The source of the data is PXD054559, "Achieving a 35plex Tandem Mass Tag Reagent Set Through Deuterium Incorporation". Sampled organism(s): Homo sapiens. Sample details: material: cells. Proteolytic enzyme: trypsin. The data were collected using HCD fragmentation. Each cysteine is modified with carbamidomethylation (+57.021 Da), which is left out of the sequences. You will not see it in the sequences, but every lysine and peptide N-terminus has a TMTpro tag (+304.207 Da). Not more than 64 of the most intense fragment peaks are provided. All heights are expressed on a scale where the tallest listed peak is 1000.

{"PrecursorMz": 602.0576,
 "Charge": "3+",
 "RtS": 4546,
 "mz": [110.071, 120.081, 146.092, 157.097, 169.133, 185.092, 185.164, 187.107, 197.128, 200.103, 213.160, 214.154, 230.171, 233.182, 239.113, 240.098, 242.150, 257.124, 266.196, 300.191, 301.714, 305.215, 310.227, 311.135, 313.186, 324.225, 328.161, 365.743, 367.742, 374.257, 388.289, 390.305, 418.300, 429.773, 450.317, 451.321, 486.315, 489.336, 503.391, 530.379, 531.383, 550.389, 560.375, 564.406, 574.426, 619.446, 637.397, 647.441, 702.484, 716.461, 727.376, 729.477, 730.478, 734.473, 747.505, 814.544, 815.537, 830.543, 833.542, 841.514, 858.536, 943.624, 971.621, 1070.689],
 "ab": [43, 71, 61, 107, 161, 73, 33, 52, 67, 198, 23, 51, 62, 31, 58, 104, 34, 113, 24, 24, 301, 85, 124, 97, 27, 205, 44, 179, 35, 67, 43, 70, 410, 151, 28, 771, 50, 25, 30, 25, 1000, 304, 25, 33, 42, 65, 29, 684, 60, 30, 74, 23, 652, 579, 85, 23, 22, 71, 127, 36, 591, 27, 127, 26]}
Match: LLAQQLVSPVK
How sure: almost certain
Molecular formula: C71[13C]14H148N16[15N]4O21; Mass error: +1.7 ppm; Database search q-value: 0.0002; From protein: Malonyl-CoA-acyl carrier protein transacylase, mitochondrial (MCAT, Q8IVS2); Protein positions: 315-325
Annotated peaks: [(531.383, "b2"), (451.321, "y1"), (647.441, "y3"), (730.478, "b4"), (858.536, "b5"), (734.473, "y4"), (418.300, "b1"), (550.389, "y2"), (324.225, "y3^2+"), (200.103, "internal AQ"), (169.133, "internal PV-28"), (833.542, "y5"), (971.621, "b6"), (257.124, "internal QQ"), (157.097, "internal SP-28"), (305.215, "cleaved tag"), (185.092, "internal SP"), (830.543, "a5"), (390.305, "a1"), (197.128, "internal PV"), (702.484, "a4"), (187.107, "internal VS"), (214.154, "internal QL-28"), (328.161, "internal AQQ"), (574.426, "a3"), (841.514, "b5-17"), (367.742, "y4^2+"), (242.150, "internal QL"), (185.164, "internal LV-28"), (503.391, "a2"), (716.461, "y4-18"), (637.397, "y9^2+"), (943.624, "a6"), (313.186, "internal LAQ"), (1070.689, "b7"), (300.191, "internal LVS"), (213.160, "internal LV"), (815.537, "y5-18")]